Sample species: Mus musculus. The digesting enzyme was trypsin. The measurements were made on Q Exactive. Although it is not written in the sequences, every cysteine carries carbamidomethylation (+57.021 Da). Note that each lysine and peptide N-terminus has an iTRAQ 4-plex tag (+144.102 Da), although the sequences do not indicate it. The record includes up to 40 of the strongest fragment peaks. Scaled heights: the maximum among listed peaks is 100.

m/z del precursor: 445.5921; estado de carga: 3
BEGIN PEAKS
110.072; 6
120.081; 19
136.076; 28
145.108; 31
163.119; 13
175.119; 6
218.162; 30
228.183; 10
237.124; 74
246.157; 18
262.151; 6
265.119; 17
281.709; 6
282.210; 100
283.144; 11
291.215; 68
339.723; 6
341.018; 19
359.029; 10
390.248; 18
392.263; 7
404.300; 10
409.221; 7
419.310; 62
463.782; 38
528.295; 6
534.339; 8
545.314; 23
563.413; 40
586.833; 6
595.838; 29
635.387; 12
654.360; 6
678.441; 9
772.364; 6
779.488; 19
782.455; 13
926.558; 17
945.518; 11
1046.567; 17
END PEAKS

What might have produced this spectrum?
1. TYFTDKK	very strong, 99%

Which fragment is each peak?
120.081 = imm. F, 136.076 = imm. Y, 145.108 = intact tag, 218.162 = a1, 246.157 = b1, 282.210 = y2^2+, 291.215 = y1, 339.723 = y3^2+, 390.248 = y4^2+, 409.221 = b2, 463.782 = y5^2+, 528.295 = a3, 545.314 = y6^2+, 563.413 = y2, 678.441 = y3, 772.364 = b5, 779.488 = y4, 926.558 = y5